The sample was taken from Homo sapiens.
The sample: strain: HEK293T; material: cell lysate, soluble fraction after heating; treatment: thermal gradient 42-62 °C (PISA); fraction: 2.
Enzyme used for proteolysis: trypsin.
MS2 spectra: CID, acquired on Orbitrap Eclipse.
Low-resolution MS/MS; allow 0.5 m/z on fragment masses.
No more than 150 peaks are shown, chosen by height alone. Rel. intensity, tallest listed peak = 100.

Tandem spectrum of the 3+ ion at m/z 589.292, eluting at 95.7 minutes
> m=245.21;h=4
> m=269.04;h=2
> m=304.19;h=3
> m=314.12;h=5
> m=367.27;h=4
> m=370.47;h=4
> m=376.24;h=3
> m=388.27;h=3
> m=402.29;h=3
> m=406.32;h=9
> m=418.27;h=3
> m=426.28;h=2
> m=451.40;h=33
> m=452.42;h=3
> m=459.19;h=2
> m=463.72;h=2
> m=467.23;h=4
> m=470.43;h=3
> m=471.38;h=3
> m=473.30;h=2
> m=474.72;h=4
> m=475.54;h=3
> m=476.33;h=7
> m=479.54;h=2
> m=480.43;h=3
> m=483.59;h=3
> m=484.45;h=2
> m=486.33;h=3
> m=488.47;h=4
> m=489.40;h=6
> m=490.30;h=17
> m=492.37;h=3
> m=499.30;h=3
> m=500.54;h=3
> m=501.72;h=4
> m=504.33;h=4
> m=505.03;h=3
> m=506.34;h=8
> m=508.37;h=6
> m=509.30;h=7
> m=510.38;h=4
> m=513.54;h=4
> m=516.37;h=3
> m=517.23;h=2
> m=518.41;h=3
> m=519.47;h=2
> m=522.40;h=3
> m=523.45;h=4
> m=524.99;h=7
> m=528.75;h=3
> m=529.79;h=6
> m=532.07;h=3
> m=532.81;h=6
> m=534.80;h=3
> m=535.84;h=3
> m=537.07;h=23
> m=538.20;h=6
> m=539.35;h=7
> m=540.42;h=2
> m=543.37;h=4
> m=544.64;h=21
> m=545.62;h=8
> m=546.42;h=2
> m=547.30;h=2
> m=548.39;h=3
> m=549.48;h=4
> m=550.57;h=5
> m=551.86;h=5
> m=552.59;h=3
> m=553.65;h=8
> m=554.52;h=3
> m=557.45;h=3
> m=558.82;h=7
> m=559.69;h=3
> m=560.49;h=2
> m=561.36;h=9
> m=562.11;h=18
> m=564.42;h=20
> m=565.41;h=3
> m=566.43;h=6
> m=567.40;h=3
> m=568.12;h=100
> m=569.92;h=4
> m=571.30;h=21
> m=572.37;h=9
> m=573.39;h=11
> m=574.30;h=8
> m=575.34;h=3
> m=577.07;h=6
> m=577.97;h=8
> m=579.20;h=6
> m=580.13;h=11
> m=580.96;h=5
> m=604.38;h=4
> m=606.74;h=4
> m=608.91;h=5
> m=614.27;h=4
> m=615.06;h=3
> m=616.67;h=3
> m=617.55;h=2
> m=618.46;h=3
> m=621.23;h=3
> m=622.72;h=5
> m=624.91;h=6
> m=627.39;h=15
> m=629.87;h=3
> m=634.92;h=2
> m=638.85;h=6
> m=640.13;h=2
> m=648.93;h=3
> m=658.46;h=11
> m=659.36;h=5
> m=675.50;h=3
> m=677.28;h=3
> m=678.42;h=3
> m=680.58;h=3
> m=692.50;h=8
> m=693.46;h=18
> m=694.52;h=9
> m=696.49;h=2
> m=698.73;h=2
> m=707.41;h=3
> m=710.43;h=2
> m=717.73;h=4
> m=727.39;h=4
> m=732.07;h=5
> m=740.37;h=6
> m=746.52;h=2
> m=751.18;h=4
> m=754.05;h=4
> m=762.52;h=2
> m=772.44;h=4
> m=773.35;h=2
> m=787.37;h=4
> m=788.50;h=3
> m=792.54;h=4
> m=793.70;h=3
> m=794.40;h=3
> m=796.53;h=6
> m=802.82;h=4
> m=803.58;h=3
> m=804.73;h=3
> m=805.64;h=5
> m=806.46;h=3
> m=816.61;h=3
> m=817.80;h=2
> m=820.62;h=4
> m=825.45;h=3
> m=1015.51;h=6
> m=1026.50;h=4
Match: [TMTpro]-TPTM[Oxidation]GW[Dioxidation]LHWER
Certainty: weak
Observed mass: 1764.854 Da
Marked peaks:
| m/z | ion |
|---|---|
| 304.19 | y2 |
| 406.32 | b1 |
| 490.30 | y3 |
| 561.36 | b7-H2O(2+) |
| 604.38 | b3 |
| 627.39 | y4 |
| 1015.51 | y7 |
| 1026.50 | b6 |